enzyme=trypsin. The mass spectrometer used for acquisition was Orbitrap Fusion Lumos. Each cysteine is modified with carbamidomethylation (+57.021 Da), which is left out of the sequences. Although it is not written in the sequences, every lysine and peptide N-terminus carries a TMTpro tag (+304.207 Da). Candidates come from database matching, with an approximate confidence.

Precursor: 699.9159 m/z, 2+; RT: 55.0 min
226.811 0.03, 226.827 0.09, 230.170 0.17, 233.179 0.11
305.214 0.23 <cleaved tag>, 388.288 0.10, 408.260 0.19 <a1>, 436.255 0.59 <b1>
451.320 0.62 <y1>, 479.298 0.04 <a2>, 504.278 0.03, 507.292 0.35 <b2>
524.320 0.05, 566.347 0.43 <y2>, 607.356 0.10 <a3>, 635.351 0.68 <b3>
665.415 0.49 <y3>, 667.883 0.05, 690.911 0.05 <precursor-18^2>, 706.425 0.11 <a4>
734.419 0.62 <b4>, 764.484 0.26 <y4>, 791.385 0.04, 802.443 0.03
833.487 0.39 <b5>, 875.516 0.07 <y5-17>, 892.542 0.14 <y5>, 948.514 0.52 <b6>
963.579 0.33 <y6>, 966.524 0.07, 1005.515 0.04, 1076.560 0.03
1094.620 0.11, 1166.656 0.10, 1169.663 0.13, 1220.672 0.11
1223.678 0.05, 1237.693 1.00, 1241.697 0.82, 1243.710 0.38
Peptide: MAQVVDK
Confidence: 0.99
Also possible: -
Chemical formula: C49[13C]14H109N11[15N]4O17S
Calculated mass: 1397.8198 Da
Mass error: -1.8 ppm
Bond coverage: 6 of 6
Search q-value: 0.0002
Residues the ladder does not order: none